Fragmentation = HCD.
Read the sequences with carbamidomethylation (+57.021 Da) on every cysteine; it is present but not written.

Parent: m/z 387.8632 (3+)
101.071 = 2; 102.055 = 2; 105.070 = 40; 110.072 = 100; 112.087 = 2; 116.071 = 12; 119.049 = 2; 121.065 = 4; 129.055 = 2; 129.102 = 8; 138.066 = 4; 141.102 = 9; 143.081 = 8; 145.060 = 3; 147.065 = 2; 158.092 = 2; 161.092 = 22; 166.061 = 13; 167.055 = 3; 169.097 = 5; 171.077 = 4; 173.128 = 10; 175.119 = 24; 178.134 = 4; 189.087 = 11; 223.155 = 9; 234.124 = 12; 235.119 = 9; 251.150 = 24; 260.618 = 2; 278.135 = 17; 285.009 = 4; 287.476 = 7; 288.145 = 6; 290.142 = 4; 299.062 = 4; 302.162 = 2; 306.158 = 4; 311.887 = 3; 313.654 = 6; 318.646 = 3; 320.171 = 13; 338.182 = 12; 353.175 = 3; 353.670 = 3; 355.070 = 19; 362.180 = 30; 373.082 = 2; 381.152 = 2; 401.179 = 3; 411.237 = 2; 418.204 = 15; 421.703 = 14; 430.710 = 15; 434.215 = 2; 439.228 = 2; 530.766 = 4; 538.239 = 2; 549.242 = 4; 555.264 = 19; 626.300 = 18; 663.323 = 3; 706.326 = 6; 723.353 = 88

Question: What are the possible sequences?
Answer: TSLHPAHQDR [confident, 99%]

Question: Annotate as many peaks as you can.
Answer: immonium Q (101.071) | immonium H (110.072) | immonium R-NH3 (112.087) | int PA-CO (141.102) | y1-NH3 (158.092) | a2 (161.092) | int PA (169.097) | b2-H2O (171.077) | y1 (175.119) | b2 (189.087) | int LH-CO (223.155) | int HP (235.119) | int LH (251.150) | y4²⁺ (278.135) | y7³⁺ (287.476) | int HPA (306.158) | y5²⁺ (313.654) | int SLH-H2O (320.171) | int SLH (338.182) | y6-H2O²⁺ (353.175) | y6-NH3²⁺ (353.670) | y6²⁺ (362.180) | int HQD (381.152) | y3-NH3 (401.179) | a4 (411.237) | y3 (418.204) | y7-H2O²⁺ (421.703) | y7²⁺ (430.710) | int PAHQ (434.215) | b4 (439.228) | y9²⁺ (530.766) | y4-NH3 (538.239) | int PAHQD (549.242) | y4 (555.264) | y5 (626.300) | y6-NH3 (706.326) | y6 (723.353)